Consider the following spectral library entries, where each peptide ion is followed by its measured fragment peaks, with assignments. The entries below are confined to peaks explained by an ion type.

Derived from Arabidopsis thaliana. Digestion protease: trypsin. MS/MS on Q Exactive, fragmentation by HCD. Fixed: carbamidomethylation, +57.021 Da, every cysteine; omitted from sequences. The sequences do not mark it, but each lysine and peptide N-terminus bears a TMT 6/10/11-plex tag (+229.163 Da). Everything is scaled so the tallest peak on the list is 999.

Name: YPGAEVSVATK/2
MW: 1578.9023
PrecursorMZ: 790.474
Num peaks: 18
226.1235 50 internal PGA
230.1746 999 tag ion
355.1705 97 internal PGAE
365.2467 348 a1
376.2844 151 y1
393.2410 461 b1
477.3331 149 y2
548.3732 209 y3
647.4442 77 y4
734.4793 208 y5
747.4080 152 b5
833.5585 69 y6
933.5045 76 b7
962.6078 56 y7
1032.5776 69 b8
1103.6361 63 b9
1187.7102 388 y10
1204.6598 57 b10
Probability: 0.99

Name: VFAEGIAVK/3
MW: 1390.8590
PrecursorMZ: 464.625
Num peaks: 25
120.0803 102 imm. F
143.1170 296 internal GI-CO
171.1120 67 internal GI
185.1288 16 internal IA
201.0863 29 internal AE
230.1689 378 tag ion
238.1735 19 y2^2
301.2418 100 a1
329.2375 249 b1
359.2470 18 y1-NH3
376.2739 999 y1
448.3116 19 a2
475.3419 562 y2
476.3087 185 b2
519.3484 63 a3
546.3790 638 y3
547.3409 327 b3
648.3926 56 a4
676.3831 312 b4
705.4073 30 a5
715.3928 42 b5-H2O
733.4046 985 b5
818.4968 55 a6
846.4847 90 b6
917.5298 42 b7
Probability: 0.99

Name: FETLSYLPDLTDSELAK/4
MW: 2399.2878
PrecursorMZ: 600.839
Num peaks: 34
136.0775 962 imm. Y
183.1162 36 internal LS-H2O
185.0946 138 internal PD-CO
197.1315 41 internal TL-H2O
201.1265 82 internal LS
213.0900 539 internal PD
215.1440 27 internal TL
223.1113 77 internal SY-CO
224.1624 26 y2^2
229.1216 77 internal DL
230.1734 179 tag ion
251.1068 46 internal SY
326.1758 188 internal LPD
376.2810 595 y1
377.2910 103 y1 M+1
447.3191 999 y2
506.2898 141 b2
560.4052 414 y3
579.3478 24 a3
589.3312 69 b3-H2O
607.3375 289 b3
671.4395 62 y4-H2O
689.4497 337 y4
692.4335 43 a4
702.4148 35 b4-H2O
720.4224 256 b4
779.4642 49 a5
789.4415 559 b5-H2O
807.4559 546 b5
942.5225 114 a6
952.5131 213 b6-H2O
970.5220 302 b6
1083.6105 206 b7
1295.6912 26 b9
Probability: 0.99